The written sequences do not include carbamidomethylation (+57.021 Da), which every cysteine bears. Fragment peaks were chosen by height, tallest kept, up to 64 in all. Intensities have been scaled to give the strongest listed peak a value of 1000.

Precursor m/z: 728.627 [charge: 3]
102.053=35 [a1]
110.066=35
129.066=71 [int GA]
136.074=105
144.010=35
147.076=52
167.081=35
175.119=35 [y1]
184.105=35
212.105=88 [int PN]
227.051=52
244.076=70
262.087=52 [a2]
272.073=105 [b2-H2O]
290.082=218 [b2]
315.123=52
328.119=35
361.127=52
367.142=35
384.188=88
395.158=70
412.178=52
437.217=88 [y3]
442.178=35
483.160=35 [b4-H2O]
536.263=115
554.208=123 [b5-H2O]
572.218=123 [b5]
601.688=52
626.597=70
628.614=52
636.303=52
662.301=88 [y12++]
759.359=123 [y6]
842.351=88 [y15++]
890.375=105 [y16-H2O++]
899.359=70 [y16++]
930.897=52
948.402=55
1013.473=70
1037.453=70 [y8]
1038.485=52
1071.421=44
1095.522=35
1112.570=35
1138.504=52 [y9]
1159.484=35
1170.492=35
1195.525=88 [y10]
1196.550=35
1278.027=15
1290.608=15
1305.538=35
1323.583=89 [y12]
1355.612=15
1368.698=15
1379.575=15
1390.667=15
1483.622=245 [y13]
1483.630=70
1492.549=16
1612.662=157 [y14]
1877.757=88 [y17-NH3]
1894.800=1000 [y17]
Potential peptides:
1. ECPNAECGAGTFMANHFDR (99%)
PTMs: only the fixed ones
Intensity explained: 64%
Precursor neutral mass: 2182.859 Da

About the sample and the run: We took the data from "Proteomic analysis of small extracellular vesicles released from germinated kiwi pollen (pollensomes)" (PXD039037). The sample comes from Actinidia chinensis. Extracellular vesicles (pollensomes) were isolated from the medium of kiwi pollen germinated in vitro and profiled by proteomics. The aim was to characterise the vesicle proteome and its markers such as ALIX homolog. EVs pelleted by ultracentrifugation (100000 g) from germination medium, lysed in RIPA, S-trap trypsin digestion, RP-HPLC (C18 microflow) on TripleTOF 6600+, data-dependent acquisition (Top 30). The digest was prepared with trypsin. What were the spectra measured on? TripleTOF 6600.